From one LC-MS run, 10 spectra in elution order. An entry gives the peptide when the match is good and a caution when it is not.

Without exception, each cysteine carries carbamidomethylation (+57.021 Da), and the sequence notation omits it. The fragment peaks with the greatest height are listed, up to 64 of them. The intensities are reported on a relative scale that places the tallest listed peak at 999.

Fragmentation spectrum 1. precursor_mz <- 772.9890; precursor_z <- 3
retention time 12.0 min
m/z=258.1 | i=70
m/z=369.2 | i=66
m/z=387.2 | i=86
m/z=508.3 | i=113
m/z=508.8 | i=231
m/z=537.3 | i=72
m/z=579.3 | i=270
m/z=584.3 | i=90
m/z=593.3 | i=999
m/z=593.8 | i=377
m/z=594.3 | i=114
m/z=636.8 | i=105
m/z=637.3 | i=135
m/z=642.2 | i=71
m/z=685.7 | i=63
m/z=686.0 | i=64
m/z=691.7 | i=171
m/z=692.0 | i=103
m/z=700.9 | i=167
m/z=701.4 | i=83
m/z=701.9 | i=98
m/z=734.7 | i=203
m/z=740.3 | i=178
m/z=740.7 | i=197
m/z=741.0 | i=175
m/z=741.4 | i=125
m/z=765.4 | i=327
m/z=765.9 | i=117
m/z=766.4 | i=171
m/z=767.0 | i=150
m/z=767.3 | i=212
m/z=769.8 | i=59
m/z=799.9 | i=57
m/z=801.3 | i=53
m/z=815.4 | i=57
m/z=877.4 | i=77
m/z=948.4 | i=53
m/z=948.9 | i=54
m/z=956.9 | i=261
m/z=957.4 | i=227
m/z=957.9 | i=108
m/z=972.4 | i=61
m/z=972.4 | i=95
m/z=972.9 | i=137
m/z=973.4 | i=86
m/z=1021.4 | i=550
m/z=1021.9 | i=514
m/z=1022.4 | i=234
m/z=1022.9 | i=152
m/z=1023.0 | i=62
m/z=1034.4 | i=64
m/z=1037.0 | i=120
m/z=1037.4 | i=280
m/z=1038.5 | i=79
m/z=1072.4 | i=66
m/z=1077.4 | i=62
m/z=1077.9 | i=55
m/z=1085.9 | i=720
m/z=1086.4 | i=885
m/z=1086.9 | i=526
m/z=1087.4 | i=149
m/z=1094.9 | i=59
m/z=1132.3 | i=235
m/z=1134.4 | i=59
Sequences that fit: no confident match
Measured neutral mass: 2315.945 Da

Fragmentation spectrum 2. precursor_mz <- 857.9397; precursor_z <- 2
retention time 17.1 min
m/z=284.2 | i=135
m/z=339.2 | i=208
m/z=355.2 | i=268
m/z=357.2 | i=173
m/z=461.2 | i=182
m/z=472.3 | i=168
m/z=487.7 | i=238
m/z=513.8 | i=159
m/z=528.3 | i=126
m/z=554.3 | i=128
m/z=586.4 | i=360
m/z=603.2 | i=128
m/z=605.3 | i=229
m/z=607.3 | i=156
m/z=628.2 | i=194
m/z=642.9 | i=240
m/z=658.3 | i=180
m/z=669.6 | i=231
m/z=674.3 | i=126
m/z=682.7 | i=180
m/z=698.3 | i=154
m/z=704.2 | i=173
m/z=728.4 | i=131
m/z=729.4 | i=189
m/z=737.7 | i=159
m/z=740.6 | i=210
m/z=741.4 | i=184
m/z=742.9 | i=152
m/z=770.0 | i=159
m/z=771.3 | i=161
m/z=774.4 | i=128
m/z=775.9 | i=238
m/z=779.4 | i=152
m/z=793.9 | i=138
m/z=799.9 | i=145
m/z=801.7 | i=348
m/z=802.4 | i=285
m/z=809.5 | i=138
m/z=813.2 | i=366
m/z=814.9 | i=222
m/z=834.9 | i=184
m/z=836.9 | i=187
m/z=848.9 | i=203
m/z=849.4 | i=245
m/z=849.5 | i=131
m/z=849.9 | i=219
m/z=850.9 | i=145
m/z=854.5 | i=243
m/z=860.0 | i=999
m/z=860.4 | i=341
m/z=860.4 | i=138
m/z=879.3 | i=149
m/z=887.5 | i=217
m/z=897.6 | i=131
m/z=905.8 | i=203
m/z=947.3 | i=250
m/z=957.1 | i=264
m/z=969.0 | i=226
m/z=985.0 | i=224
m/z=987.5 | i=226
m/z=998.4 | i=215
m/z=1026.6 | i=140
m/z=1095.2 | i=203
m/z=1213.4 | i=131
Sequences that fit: no peptide assigned
Measured neutral mass: 1713.865 Da

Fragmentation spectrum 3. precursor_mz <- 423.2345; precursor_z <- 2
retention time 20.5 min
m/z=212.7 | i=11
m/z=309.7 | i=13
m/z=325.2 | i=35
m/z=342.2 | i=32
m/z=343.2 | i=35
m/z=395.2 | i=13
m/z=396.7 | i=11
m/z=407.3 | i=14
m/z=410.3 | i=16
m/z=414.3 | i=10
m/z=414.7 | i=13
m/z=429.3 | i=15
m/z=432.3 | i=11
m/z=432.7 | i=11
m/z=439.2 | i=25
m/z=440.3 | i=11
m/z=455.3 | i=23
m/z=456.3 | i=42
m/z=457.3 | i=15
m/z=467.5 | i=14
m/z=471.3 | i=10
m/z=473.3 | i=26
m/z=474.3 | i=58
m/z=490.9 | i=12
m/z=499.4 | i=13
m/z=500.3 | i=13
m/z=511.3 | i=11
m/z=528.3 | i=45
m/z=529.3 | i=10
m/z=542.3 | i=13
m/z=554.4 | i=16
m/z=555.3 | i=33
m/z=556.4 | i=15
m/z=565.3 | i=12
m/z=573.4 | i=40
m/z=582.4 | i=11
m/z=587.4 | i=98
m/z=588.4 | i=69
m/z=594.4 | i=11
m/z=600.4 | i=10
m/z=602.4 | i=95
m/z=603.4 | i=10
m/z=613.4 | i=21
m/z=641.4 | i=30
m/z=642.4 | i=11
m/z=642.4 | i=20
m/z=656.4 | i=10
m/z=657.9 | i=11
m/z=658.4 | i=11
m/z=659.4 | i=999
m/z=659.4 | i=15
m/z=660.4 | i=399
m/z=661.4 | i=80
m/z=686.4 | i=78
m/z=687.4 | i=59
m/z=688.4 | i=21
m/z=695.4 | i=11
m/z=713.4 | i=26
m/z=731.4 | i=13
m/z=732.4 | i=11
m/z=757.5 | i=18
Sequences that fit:
1. SVGQRIW (95%)
Calculated mass: 844.4555 Da
Backbone bonds with an ion: 5 of 6
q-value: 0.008
Protein's organism: Homo sapiens
Measured neutral mass: 844.454 Da
Stretches of unproven order: S1-V2
Explained peaks: 456.3: y3-H2O | 474.3: y3 | 528.3: b5 | 529.3: b5 isotope | 602.4: y4 | 603.4: y4 isotope | 613.4: a6 | 641.4: b6 | 659.4: y5

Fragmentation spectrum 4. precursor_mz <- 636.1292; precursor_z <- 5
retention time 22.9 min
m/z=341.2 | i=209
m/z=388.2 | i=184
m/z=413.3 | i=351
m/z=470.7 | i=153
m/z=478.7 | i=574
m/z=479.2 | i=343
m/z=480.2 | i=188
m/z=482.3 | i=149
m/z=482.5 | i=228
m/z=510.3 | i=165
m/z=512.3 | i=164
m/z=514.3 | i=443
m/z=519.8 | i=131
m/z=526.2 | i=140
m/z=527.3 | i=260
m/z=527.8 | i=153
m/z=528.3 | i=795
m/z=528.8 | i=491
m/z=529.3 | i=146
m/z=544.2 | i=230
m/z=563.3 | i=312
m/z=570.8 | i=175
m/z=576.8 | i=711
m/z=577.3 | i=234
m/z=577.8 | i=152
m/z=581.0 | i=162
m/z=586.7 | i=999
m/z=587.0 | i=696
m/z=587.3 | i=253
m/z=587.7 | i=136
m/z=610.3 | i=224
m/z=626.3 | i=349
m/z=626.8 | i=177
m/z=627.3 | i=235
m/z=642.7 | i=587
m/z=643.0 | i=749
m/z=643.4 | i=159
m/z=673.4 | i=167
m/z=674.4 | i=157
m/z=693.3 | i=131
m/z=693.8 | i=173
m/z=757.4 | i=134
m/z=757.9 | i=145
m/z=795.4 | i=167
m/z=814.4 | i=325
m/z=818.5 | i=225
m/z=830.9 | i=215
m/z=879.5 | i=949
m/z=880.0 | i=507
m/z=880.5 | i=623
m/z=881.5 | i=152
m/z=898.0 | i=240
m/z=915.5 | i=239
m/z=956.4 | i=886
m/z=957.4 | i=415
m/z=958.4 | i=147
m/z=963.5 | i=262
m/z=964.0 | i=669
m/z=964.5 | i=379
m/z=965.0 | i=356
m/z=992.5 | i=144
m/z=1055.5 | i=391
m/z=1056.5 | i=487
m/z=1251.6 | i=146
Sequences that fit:
1. KFHPDTDDVPVPAPAGDQKEVDTSEKKLL (90%)
Calculated mass: 3175.6037 Da
Backbone bonds with an ion: 10 of 28
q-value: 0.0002
Protein's organism: Homo sapiens
Measured neutral mass: 3175.610 Da
Stretches of unproven order: K1-H3, D5-D8, P12-A13, G16-D22, T23-L29
Explained peaks: 413.3: b3 | 478.7: b8++ | 482.3: a4 | 510.3: b4 | 528.3: b9++ | 576.8: b10++ | 586.7: y16+++ | 626.3: b11++ | 643.0: y18+++ | 795.4: y14++ | 818.5: y7 | 830.9: y15++ | 879.5: y16++ | 956.4: b8 | 957.4: b8 isotope | 964.0: y18++ | 1055.5: b9 | 1251.6: b11

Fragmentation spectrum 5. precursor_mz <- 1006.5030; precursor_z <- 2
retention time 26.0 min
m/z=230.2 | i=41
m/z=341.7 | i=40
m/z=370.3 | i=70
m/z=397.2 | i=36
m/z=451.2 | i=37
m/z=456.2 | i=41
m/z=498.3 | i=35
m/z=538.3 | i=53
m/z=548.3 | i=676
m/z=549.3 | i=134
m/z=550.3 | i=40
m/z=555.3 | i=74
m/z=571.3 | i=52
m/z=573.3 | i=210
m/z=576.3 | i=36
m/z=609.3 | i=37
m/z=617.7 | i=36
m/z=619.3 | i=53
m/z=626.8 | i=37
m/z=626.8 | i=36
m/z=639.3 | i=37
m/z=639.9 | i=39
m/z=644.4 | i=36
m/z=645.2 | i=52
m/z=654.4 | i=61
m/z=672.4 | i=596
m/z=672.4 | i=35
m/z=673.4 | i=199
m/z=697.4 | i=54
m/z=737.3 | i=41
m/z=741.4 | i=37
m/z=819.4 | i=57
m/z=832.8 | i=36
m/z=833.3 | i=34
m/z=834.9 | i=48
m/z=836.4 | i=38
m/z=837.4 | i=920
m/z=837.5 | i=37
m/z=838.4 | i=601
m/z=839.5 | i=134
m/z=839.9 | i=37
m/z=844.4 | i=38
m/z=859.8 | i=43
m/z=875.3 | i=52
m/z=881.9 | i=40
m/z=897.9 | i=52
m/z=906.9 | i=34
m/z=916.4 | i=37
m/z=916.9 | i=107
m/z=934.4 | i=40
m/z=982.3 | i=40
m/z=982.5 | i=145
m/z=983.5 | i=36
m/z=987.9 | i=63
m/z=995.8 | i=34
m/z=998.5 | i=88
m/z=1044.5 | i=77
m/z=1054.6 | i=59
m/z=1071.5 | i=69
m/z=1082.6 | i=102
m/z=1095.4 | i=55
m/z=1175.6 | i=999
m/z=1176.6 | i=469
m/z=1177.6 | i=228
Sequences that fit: no reliable match
Measured neutral mass: 2010.991 Da

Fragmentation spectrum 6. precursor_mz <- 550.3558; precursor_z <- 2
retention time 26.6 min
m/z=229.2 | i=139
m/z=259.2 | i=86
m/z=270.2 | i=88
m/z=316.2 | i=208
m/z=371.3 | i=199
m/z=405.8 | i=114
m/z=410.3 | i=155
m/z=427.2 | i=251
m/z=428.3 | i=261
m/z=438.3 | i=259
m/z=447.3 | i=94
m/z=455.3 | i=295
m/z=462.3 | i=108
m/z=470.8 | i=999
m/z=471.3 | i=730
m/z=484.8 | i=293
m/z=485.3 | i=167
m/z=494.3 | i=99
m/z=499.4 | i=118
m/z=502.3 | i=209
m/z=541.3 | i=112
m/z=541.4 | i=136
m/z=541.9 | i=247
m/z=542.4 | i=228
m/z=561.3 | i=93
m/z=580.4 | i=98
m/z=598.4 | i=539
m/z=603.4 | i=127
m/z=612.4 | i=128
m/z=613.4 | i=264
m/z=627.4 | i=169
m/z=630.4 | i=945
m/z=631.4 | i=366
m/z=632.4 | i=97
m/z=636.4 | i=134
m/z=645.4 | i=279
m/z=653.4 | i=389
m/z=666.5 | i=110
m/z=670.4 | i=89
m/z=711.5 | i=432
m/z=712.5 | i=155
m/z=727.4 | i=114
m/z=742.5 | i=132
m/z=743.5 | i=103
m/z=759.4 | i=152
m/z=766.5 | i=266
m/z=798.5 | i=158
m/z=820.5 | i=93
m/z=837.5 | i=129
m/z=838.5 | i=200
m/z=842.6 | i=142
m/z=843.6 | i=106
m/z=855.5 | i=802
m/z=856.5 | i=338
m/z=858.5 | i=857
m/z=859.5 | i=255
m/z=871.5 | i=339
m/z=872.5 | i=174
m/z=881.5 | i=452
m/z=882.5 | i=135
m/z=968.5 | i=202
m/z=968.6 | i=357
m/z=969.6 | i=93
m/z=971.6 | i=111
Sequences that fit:
1. KEIKVISGIL (99%)
Calculated mass: 1098.7012 Da
Backbone bonds with an ion: 9 of 9
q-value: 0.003
Protein's organism: Homo sapiens
Measured neutral mass: 1098.697 Da
Stretches of unproven order: none
Explained peaks: 371.3: b3 | 471.3: a4 | 499.4: b4 | 502.3: y5 | 541.4: precursor-H2O++ | 580.4: b5-H2O | 598.4: b5 | 711.5: b6 | 798.5: b7 | 837.5: b8-H2O | 838.5: b8-NH3 | 842.6: y8 | 855.5: b8 | 856.5: b8 isotope | 968.6: b9 | 969.6: b9 isotope | 971.6: y9

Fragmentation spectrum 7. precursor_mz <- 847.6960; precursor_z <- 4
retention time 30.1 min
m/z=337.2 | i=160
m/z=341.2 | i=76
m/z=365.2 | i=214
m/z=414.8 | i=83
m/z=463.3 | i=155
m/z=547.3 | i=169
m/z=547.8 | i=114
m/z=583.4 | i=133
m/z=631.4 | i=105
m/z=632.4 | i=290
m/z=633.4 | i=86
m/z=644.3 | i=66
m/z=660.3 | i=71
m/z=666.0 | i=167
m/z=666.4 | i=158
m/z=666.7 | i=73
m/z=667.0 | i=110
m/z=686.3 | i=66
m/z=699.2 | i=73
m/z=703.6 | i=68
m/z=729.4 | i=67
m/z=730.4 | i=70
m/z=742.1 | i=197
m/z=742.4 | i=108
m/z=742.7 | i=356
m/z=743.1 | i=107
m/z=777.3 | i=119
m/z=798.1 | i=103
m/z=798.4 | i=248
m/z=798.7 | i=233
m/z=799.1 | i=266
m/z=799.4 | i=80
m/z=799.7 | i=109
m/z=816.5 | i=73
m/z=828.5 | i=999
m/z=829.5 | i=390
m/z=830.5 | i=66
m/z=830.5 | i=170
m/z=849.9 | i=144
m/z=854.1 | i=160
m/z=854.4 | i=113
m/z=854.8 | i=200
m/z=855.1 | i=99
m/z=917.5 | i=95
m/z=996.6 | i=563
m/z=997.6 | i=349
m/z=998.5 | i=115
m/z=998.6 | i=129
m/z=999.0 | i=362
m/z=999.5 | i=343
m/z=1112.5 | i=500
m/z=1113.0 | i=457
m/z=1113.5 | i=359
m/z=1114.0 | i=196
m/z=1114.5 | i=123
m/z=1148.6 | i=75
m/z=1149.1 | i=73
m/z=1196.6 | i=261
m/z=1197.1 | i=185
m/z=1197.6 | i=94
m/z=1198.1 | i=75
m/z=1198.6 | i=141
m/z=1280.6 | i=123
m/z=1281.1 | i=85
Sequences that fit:
1. VPAPPVAPVPAPAPMPPVHPPPPMEDEPTSKKL (90%)
Calculated mass: 3386.7771 Da
Backbone bonds with an ion: 10 of 32
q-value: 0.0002
Protein's organism: Homo sapiens
Measured neutral mass: 3386.755 Da
Stretches of unproven order: V1-P4, P5-A7, P10-A11, P14-M15, P16-P21, P22-E25, D26-L33
Explained peaks: 337.2: y6++ or a4 | 365.2: b4 | 632.4: b7 | 633.4: b7 isotope | 666.4: y18+++ | 686.3: y12++ | 729.4: b8 | 742.4: y20+++ | 798.4: y22+++ | 828.5: b9 | 829.5: b9 isotope | 854.4: y24+++ | 917.5: y8 | 996.6: b11 | 997.6: b11 isotope | 999.0: y18++ | 1112.5: y20++ | 1148.6: y21++ | 1196.6: y22++ | 1280.6: y24++

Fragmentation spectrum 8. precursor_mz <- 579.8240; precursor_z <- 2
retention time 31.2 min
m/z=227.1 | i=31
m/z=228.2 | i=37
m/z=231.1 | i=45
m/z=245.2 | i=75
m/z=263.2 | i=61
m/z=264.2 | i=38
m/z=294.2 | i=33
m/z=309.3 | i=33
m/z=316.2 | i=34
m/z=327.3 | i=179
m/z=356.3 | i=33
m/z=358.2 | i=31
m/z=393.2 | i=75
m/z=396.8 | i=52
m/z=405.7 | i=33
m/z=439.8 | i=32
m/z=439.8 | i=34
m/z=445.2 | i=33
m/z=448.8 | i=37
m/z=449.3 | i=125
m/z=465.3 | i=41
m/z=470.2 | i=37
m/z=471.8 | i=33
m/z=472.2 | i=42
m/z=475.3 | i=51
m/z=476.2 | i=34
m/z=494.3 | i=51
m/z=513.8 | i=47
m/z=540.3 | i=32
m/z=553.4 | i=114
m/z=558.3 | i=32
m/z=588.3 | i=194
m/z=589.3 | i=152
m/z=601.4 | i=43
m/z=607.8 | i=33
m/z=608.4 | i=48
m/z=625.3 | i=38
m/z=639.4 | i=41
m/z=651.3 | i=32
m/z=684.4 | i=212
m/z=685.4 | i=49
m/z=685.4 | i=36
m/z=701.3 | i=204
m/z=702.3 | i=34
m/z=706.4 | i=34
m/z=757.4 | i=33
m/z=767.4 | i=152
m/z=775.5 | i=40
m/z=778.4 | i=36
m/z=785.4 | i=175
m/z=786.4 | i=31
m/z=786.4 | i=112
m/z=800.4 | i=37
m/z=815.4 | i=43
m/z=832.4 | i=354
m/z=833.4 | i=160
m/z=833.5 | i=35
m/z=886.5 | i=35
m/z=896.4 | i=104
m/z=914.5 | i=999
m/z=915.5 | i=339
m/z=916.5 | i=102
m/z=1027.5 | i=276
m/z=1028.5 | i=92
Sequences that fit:
1. KVVPEMTEIL (95%)
Calculated mass: 1157.6366 Da
Backbone bonds with an ion: 7 of 9
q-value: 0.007
Protein's organism: Homo sapiens
Measured neutral mass: 1157.633 Da
Stretches of unproven order: K1-V2, P4-E5
Explained peaks: 227.1: y2-H2O | 228.2: b2 | 245.2: y2 | 309.3: b3-H2O | 327.3: b3 | 356.3: y3-H2O | 475.3: y4 | 553.4: b5 | 588.3: y5-H2O | 684.4: b6 | 685.4: b6 isotope | 757.4: a7 | 767.4: b7-H2O | 785.4: b7 | 786.4: b7 isotope | 832.4: y7 | 833.4: y7 isotope | 886.5: a8 | 896.4: b8-H2O | 914.5: b8 | 915.5: b8 isotope | 1027.5: b9 | 1028.5: b9 isotope

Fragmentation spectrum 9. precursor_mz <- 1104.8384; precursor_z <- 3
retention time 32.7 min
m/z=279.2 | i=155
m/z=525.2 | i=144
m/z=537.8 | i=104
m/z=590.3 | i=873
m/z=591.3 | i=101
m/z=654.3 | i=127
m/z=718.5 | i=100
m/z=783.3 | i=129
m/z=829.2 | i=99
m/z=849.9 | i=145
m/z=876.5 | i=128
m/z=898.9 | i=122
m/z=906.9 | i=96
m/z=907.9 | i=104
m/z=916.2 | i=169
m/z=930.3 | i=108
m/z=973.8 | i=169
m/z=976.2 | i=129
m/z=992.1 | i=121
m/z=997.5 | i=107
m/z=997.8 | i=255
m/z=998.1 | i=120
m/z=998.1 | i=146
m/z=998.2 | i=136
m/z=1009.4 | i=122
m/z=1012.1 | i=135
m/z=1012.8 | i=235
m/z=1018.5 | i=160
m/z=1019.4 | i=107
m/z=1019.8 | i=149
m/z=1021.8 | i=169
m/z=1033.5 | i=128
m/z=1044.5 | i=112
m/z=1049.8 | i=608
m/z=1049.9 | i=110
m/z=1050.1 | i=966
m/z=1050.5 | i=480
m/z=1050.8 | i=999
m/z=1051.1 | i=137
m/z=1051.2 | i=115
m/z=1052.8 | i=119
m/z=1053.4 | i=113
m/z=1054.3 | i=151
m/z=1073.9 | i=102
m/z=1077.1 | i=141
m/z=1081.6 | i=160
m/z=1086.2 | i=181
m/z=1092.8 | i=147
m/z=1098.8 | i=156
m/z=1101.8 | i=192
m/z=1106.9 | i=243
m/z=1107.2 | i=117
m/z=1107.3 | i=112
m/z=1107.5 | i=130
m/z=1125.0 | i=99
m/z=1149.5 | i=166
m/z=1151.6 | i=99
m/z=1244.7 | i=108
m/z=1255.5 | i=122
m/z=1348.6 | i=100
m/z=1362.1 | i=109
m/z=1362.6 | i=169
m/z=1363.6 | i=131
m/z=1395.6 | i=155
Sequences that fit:
1. SEMAKVEQPVPDHSELVEDSSPDSEPVDLF (60%)
2. something else (40%)
Measured neutral mass: 3311.493 Da
Explained peaks: 279.2: y2 | 590.3: y5 | 591.3: y5 isotope | 1018.5: y9 | 1019.4: y9 isotope | 1049.8: b29+++ | 1081.6: b10-H2O | 1107.5: y20++ | 1362.6: b25++

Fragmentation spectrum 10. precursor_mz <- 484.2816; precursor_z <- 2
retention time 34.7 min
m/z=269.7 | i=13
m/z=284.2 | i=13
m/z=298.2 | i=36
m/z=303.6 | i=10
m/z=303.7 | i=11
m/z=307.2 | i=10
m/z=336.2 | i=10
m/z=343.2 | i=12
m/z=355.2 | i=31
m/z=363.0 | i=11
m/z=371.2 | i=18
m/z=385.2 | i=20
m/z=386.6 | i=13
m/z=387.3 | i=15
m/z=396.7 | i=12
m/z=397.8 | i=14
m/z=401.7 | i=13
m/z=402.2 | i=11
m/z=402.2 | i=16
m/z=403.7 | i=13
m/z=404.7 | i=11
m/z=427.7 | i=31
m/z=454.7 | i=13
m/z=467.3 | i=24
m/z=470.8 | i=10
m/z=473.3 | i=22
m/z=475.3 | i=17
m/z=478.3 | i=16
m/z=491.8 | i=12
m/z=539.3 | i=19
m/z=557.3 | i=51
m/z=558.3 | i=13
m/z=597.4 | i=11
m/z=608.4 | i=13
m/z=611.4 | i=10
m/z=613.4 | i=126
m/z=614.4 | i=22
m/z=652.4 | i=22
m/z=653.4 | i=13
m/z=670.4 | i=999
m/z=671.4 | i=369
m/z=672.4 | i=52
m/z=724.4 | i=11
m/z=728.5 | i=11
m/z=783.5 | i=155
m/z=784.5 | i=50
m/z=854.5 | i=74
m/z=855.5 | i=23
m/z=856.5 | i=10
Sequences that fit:
1. (ac)-AALGEPVRL (95%)
Calculated mass: 966.5498 Da
Backbone bonds with an ion: 4 of 8
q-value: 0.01
Protein's organism: Homo sapiens
Measured neutral mass: 966.549 Da
Stretches of unproven order: E5-L9
Explained peaks: 298.2: b3 | 355.2: b4 | 427.7: y8++ | 467.3: y4-NH3 | 613.4: y5 | 614.4: y5 isotope | 670.4: y6 | 671.4: y6 isotope | 783.5: y7 | 784.5: y7 isotope | 854.5: y8 | 855.5: y8 isotope

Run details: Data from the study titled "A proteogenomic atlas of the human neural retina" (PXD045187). The sample originates from Homo sapiens. Conditions of this sample: material: neural retina; clinical group: healthy (no visual impairment). Protease for the digest: chymotrypsin. The data come from timsTOF Pro 2. The fragment scans are low resolution (about ±0.5 m/z).